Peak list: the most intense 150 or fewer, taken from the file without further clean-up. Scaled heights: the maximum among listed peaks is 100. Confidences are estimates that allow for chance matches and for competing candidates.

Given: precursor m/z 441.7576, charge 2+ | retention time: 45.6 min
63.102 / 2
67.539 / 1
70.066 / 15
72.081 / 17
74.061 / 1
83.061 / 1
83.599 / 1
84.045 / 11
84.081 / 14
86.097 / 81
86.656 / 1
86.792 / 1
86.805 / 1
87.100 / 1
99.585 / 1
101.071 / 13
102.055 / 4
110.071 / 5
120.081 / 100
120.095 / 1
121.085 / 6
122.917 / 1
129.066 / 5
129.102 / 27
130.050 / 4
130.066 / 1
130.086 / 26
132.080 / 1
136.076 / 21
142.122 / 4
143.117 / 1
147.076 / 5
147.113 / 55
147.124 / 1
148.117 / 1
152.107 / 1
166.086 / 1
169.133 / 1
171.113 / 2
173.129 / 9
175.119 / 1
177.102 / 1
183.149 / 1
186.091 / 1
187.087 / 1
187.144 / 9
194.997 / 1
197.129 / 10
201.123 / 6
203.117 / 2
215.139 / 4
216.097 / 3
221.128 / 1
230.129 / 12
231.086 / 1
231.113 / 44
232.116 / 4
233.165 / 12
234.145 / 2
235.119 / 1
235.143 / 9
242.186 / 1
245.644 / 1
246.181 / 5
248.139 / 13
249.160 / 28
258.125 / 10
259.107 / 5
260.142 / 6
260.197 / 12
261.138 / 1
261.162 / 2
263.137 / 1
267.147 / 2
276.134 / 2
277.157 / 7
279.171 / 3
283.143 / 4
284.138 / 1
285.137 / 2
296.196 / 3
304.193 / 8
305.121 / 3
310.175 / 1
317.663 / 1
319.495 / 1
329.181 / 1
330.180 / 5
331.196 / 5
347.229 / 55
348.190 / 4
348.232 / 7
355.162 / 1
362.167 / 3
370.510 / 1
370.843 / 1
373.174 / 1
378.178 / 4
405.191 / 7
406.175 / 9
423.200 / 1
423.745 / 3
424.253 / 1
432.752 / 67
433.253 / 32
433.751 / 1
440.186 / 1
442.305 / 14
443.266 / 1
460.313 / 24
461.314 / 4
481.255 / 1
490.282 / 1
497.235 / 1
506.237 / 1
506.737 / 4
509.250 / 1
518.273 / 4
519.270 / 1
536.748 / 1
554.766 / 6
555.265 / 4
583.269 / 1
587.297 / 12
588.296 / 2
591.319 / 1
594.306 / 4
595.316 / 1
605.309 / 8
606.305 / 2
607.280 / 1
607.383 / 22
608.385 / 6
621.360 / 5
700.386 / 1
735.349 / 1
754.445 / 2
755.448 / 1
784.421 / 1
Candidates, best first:
  QFFISIK (confidence 99%)
Modifications: none
Calculated monoisotopic mass: 881.5011 Da
Mass error: -0.5 ppm
Matched intensity: 66%
Cleavages seen: 6 of 6
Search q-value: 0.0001
Stretches of unproven order: none
Peak identities:
84.045	immonium Q-NH3
84.081	immonium K-NH3
86.097	immonium L/I
101.071	a1
120.081	immonium F
121.085	immonium F M+1
129.102	y1-H2O
130.086	y1-NH3
147.113	y1
148.117	y1 M+1
173.129	int. IS-CO
201.123	int. IS
233.165	int. FI-CO
242.186	y2-H2O
248.139	a2
258.125	b2-H2O
259.107	b2-NH3
260.197	y2
261.162	int. FI
276.134	b2
304.193	y5++
330.180	int. FIS-H2O
347.229	y3
348.190	int. FIS
348.232	y3 M+1
405.191	b3-H2O
406.175	b3-NH3
423.200	b3
432.752	parent-H2O++
433.253	parent-H2O++ M+1
433.751	parent-H2O++ M+2
442.305	y4-H2O
460.313	y4
461.314	y4 M+1
518.273	b4-H2O
605.309	b5-H2O
607.383	y5
608.385	y5 M+1
754.445	y6
755.448	y6 M+1

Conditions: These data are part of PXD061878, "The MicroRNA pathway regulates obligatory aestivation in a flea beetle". The sample comes from Psylliodes chrysocephalus. Sample details: material: whole body, adult females (pool of 4). Digested with trypsin. How were the spectra acquired? On Q Exactive, using HCD.